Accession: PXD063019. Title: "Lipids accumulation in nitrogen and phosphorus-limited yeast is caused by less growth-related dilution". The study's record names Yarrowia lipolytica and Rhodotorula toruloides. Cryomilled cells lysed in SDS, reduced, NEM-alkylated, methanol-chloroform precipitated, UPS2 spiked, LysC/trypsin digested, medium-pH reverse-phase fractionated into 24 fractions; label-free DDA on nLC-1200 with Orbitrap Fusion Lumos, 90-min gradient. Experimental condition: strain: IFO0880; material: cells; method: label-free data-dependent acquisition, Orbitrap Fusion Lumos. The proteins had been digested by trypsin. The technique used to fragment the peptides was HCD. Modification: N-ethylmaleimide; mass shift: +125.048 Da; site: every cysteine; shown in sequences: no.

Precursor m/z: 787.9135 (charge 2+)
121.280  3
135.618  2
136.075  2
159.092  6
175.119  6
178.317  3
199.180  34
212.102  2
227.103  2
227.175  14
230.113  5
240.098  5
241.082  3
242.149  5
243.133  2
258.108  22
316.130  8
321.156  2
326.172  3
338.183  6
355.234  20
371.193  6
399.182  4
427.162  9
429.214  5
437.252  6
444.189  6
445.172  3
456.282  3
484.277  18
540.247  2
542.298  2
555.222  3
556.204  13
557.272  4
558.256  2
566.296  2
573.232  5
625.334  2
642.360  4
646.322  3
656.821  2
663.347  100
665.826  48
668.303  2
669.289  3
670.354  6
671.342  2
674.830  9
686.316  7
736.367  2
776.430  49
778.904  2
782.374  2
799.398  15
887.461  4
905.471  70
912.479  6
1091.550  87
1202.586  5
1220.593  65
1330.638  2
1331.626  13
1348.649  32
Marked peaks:
663.347 y5
1091.550 y8
905.471 y7
1220.593 y9
776.430 y6
665.826 y10-18^2
199.180 a2
1348.649 y10
258.108 QE internal
355.234 b3
484.277 b4
799.398 b6
227.175 b2
1331.626 y10-17
674.830 y10^2
427.162 EWE-18 internal
316.130 EW internal
159.092 W immonium
338.183 y2
371.193 IQE internal
912.479 b7
175.119 y1
444.189 QEW internal
670.354 b5
437.252 y3
230.113 QE-28 internal
240.098 QE-18 internal
1202.586 y9-18
242.149 IQ internal
429.214 WEL internal
573.232 QEWE internal
642.360 a5
557.272 IQEW internal
887.461 y7-18
646.322 y5-17
456.282 a4
445.172 EWE internal
326.172 PEV internal
778.904 p-18^2
566.296 y4
1330.638 y10-18
782.374 b6-17
227.103 PE internal
321.156 y2-17
136.075 Y immonium
558.256 EWEL internal
243.133 EL internal
Top hit: LIQEWELPEVYR
Confidence: firm
Mods: none | Elemental formula: C74H111N17O21 | Monoisotopic mass: 1573.8140 Da | Bonds covered: 10 of 11 | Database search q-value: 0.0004 | Neutral mass: 1573.812 Da